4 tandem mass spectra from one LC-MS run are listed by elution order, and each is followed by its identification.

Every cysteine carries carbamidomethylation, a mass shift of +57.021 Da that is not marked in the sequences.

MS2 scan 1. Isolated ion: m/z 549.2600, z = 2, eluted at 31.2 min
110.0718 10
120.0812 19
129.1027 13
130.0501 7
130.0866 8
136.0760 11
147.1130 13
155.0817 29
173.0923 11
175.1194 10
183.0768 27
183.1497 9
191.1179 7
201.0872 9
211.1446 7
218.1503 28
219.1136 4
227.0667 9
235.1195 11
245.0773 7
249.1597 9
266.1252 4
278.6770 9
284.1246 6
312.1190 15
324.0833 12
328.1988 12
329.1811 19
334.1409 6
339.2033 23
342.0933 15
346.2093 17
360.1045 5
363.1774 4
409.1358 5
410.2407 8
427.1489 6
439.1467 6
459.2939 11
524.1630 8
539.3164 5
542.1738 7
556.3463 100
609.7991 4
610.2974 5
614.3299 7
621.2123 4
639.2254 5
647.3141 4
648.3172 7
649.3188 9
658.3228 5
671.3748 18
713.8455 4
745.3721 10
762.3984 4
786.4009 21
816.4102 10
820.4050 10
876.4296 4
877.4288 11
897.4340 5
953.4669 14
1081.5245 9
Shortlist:
* (-17.03)-QAEDDPLQAK - 99%
PTMs: cyclisation to pyroglutamate on the N-terminus
Matched peaks: y5 at 556.3463, a2 at 155.0817, y2 at 218.1503, b2 at 183.0768, internal-PLQ at 339.2033, y7 at 786.4009, y3-NH3 at 329.1811, y6 at 671.3748, y3 at 346.2093, b3 at 312.1190, internal-EDD-H2O at 342.0933, y1 at 147.1130, y1-H2O at 129.1027, y3-H2O at 328.1988, internal-AE-CO at 173.0923, y4 at 459.2939, internal-PL-CO at 183.1497, y5 2+ at 278.6770, internal-AE at 201.0872, internal-ED-H2O at 227.0667, b5-H2O at 524.1630, internal-PLQA at 410.2407, y1-NH3 at 130.0866, internal-ED at 245.0773, b5 at 542.1738, internal-PL at 211.1446, a3 at 284.1246, b4 at 427.1489, b6 at 639.2254, b4-H2O at 409.1358, y8-H2O at 897.4340, y5-NH3 at 539.3164, internal-EDD at 360.1045, b6-H2O at 621.2123

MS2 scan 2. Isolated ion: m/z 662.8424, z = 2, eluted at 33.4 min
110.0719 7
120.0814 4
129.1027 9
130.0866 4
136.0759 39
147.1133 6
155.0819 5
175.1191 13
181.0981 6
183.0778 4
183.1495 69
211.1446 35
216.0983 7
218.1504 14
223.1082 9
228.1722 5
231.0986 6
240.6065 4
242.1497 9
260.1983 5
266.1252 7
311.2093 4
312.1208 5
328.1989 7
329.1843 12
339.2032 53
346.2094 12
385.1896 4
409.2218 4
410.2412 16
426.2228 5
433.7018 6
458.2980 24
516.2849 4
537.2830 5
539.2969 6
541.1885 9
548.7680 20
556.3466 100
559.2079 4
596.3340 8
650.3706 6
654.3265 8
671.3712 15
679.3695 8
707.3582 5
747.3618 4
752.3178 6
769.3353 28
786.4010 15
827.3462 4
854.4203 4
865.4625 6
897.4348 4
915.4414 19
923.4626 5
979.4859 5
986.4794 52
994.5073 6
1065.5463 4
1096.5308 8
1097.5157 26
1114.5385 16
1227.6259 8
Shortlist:
* PLQAEDDPLQAK - 99%
PTMs: none
Matched peaks: y5 at 556.3466, a2 at 183.1495, b3 at 339.2032, y9 at 986.4794, b2 at 211.1446, b7 at 769.3353, y10-NH3 at 1097.5157, y10-H2O 2+ at 548.7680, y8 at 915.4414, y10 at 1114.5385, b4 at 410.2412, y6 at 671.3712, y7 at 786.4010, y2 at 218.1504, y3 at 346.2094, y3-NH3 at 329.1843, y1-H2O at 129.1027, internal-LQ at 242.1497, precursor-NH3 2+ at 654.3265, y10-H2O at 1096.5308, y11 at 1227.6259, y3-H2O at 328.1989, y1 at 147.1133, b7-NH3 at 752.3178, y7-NH3 2+ at 385.1896, y1-NH3 at 130.0866, a3 at 311.2093, y8-H2O at 897.4348

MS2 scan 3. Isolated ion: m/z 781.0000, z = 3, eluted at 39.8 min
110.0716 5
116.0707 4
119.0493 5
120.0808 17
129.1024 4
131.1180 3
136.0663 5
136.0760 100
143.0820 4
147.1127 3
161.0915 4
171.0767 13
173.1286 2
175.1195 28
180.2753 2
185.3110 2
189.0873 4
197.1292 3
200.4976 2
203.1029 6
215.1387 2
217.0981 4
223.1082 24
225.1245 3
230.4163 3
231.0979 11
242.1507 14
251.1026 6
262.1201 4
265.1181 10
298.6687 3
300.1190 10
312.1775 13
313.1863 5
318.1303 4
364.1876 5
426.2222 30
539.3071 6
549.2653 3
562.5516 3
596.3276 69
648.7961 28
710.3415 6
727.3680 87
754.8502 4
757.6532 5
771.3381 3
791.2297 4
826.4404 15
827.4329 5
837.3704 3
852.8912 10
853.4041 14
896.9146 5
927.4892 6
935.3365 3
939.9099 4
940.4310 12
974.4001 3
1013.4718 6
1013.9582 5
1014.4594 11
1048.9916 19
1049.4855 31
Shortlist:
* (+42.01)-CYSTEYSYGTCTVMGINHR - 90%
PTMs: acetylation on the N-terminus
Matched peaks: immonium Y at 136.0760, y6 at 727.3680, y5 at 596.3276, y3 at 426.2222, y1 at 175.1195, internal-YS-CO at 223.1082, y7 at 826.4404, y2 at 312.1775, internal-ST-H2O at 171.0767, internal-TE at 231.0979, internal-STE-H2O at 300.1190, internal-TE-CO at 203.1029, internal-YS at 251.1026, y4 at 539.3071, y8 at 927.4892, y6-NH3 at 710.3415, y6 2+ at 364.1876, immonium H at 110.0716, internal-ST-CO at 161.0915, internal-ST at 189.0873, internal-STE at 318.1303, y5 2+ at 298.6687

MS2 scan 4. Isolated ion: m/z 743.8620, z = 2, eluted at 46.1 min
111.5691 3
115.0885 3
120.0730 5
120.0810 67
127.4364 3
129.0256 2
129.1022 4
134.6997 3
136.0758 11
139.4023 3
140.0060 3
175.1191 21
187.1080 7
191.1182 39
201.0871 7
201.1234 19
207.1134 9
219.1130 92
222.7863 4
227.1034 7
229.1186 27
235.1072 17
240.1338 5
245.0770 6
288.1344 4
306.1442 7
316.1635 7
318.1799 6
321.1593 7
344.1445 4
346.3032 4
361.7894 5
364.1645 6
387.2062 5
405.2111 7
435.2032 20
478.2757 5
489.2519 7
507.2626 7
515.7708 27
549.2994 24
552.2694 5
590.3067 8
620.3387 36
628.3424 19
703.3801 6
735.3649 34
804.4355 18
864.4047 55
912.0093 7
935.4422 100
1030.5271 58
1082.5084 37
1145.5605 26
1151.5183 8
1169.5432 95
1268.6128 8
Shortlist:
* FAVSFAEDASSSLR - 99%
PTMs: none
Matched peaks: y9 at 935.4422, y11 at 1169.5432, b2 at 219.1130, immonium F at 120.0810, y8 at 864.4047, a2 at 191.1182, y10 at 1082.5084, y6 at 620.3387, y7 at 735.3649, y5 at 549.2994, y1 at 175.1191, internal-SL at 201.1234, internal-SF at 235.1072, internal-SF-CO at 207.1134, y12 at 1268.6128, internal-AE at 201.0871, internal-SFA at 306.1442, b4 at 405.2111, internal-VS at 187.1080, internal-ED at 245.0770, b3 at 318.1799, b4-H2O at 387.2062, internal-SFA-H2O at 288.1344

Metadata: This one is from Homo sapiens. Dissociation method: HCD.